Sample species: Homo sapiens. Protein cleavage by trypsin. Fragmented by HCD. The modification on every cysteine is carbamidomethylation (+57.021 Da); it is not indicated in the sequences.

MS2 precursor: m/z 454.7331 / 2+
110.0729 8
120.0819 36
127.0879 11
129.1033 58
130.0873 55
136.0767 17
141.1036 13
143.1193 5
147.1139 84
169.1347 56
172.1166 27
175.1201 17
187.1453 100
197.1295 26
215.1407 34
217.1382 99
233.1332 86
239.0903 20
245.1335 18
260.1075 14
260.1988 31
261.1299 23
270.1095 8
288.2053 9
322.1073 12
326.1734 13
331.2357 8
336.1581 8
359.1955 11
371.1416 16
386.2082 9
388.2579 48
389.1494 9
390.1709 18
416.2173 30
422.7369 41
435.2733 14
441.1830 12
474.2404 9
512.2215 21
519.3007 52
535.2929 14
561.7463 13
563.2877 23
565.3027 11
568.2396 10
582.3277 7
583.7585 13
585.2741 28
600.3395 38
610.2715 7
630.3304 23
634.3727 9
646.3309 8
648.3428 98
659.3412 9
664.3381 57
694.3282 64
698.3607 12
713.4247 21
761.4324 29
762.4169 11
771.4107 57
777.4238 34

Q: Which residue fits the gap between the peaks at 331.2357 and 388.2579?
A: The gap comes to 57.0222. The residue that fits is glycine (G), residue mass 57.0215.

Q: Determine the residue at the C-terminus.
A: The residue is lysine (K).

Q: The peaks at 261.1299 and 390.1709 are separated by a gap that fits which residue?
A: Spacing 129.0410 -> glutamate (E), residue mass 129.0426.

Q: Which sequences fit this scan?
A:
  M(+15.99)LEMGAIK (confidence 0.90)
  MLEM(+15.99)GAIK (confidence 0.10)
The site of the modification is ambiguous.

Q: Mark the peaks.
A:
y1 147.1139
y2 260.1988
y3 331.2357
y4 388.2579
y5 519.3007
y6 648.3428
y7 761.4324
b2 261.1299
b3 390.1709
y1-18 129.1033
y1-17 130.0873
y6-18 630.3304
b2-64 197.1295
b3-64 326.1734
b6-64 585.2741
b7-64 698.3607
a2 233.1332
prec-64^2 422.7369
internal MGA 260.1075
internal EMGA 389.1494